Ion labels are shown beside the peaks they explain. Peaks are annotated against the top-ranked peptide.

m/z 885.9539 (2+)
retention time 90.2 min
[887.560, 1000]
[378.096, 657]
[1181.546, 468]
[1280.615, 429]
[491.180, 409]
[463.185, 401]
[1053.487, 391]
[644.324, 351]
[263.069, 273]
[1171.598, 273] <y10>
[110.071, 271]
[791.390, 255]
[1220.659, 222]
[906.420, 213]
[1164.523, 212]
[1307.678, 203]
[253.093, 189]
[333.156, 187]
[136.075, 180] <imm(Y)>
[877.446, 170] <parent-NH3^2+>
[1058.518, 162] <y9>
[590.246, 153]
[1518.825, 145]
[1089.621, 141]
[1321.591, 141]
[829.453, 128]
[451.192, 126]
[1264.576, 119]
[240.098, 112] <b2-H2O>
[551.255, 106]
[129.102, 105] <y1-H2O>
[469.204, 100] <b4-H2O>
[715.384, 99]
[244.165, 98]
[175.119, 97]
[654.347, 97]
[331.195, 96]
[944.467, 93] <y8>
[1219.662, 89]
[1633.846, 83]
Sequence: EQQTILNAYTLDFSK (prob. 0.60); alternatively HDANIMFLIQQANVR as its M+1 isotope (prob. 0.10); alternatively another sequence or form (prob. 0.30)
More than one sequence is compatible with the scan.
Neutral mass: 1769.893 Da
Likely also present: M[+15.9949]DDIVQFDFPTDSPK [z=2] - y2 244.165, b2 263.069, y3 331.195, b3 378.096, b4 491.180, b5 590.246, y6 644.324, y7 791.390, y8 906.420, y9 1053.487, y10 1181.546, y11 1280.615

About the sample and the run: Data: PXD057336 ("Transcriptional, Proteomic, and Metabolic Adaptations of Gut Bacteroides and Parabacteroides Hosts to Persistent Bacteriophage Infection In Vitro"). Digest: trypsin. Precursors were fragmented using HCD; instrument: Orbitrap Exploris 480.